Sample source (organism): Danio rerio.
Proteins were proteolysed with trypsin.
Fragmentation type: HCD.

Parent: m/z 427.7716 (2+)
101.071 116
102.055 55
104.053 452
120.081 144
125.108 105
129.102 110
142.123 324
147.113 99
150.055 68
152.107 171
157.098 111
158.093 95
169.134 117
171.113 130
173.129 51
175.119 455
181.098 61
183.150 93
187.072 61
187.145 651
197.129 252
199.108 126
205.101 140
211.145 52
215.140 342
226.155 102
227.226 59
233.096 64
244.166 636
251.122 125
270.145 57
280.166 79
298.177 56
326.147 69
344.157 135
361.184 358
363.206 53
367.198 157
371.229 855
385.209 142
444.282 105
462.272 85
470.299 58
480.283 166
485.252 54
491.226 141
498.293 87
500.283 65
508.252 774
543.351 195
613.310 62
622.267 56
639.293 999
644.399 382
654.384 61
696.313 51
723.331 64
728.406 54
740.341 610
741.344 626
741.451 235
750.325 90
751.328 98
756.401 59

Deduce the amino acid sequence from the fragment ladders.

The precursor at m/z 427.7716 with charge 2+ has a neutral mass of 853.529 Da.

The y series is read from the C-terminus and starts from water plus a proton (19.018):
y1 147.113: +128.095 = K
y2 244.166: +97.053 = P
y4 444.282: +200.116 = a mass that would fit L/I + S, or T + V
y5 543.351: +99.069 = V
y6 644.399: +101.048 = T
y7 741.451: +97.052 = P
MH+ - last y ion: 113.08 = L/I

b ions in order from the N-terminus, measured from a proton (1.007):
b2 211.145: +210.138 = a mass that would fit L/I + P
b? 498.293: +287.148 = a mass that would fit M + R
Delta (MH+ - H2O - last b): 338.23 = a gap, left open

Joining the ladders at b 498.293 and y 444.282: 87.03 = S
Joining the ladders at b 498.293 and y 244.166: 113.08 = L/I

The peptide comes out as IPTVSIPK, calculated mass 853.527 Da. The ladders do not distinguish L from I.

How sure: firm, 99%
Labelled peaks:
- y1-18, 129.10
- y1, 147.11
- a2, 183.15
- b2, 211.15
- y2-18, 226.16
- y2, 244.17
- internal PTV-18, 280.17
- internal PTV, 298.18
- y7^2+, 371.23
- internal PTVS, 385.21
- y4, 444.28
- a5, 470.30
- b5-18, 480.28
- b5, 498.29
- y5, 543.35
- y6, 644.40
- y7, 741.45